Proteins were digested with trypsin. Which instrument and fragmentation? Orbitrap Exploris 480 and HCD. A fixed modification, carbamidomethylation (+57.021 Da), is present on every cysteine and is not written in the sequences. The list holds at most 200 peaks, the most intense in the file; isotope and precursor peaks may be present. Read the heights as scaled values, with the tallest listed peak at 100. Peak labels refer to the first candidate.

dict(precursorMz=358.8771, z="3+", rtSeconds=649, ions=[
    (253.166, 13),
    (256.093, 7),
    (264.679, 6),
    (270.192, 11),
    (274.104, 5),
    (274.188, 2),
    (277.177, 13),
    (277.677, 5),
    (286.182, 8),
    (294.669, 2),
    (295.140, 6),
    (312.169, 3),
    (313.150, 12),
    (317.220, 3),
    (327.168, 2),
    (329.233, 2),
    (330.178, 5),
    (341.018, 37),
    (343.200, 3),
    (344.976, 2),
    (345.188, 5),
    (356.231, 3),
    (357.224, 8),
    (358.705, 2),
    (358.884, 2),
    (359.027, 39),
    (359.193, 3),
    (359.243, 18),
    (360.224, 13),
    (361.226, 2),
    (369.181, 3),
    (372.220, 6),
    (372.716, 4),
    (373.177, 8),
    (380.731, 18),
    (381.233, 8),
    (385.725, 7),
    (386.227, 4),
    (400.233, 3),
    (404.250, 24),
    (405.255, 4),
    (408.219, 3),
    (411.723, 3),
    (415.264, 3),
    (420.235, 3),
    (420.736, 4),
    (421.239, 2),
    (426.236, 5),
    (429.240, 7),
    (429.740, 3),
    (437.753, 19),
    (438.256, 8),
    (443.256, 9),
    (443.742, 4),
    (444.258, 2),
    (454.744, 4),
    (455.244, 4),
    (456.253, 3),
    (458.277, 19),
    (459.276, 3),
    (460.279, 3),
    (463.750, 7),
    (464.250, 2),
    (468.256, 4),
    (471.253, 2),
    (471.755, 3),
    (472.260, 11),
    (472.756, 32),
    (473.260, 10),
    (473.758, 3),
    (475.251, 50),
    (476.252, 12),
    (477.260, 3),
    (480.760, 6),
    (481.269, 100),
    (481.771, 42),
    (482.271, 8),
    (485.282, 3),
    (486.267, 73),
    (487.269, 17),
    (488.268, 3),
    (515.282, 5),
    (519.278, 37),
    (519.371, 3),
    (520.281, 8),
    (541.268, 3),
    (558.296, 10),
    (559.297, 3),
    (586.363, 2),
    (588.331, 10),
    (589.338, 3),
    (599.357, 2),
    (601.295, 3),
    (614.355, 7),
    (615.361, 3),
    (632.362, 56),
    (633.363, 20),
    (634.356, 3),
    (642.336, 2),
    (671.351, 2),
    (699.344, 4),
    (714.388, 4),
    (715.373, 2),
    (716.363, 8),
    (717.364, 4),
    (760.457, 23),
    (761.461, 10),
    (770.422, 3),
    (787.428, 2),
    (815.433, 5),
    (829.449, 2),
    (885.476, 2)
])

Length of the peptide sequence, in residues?
A total of 10 residues.

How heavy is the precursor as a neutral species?
M = (m/z − 1.00728) × 3 = 1073.609 Da.

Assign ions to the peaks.
317.220 y3
404.250 y4
519.278 y5
632.362 y6
760.457 y7
380.731 y7++
437.753 y8++
481.269 y9++
829.449 b8
614.355 y6-H2O
372.220 y7-NH3++
429.240 y8-NH3++
472.260 y9-H2O++
472.756 y9-NH3++
426.236 b4-NH3
256.093 internal DSA-H2O
274.104 internal DSA
312.169 internal SNK-H2O
330.178 internal SNK
356.231 internal NKI
471.253 internal NKID
381.233 y7++ isotope
405.255 y4 isotope
429.740 y8-NH3++ isotope
438.256 y8++ isotope
473.260 y9-NH3++ isotope
473.758 y9-NH3++ 2nd isotope
481.771 y9++ isotope
482.271 y9++ 2nd isotope
520.281 y5 isotope
615.361 y6-H2O isotope
633.363 y6 isotope
761.461 y7 isotope

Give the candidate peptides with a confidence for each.
1) LSNKIDSAVK (0.99)
Further peaks fit a co-eluting peptide: LRSEIDNVK, 3+, precursor 358.54. Ions: b2 270.192, b3 357.224, y3 360.224, y4 475.251, b4 486.267, y5 588.331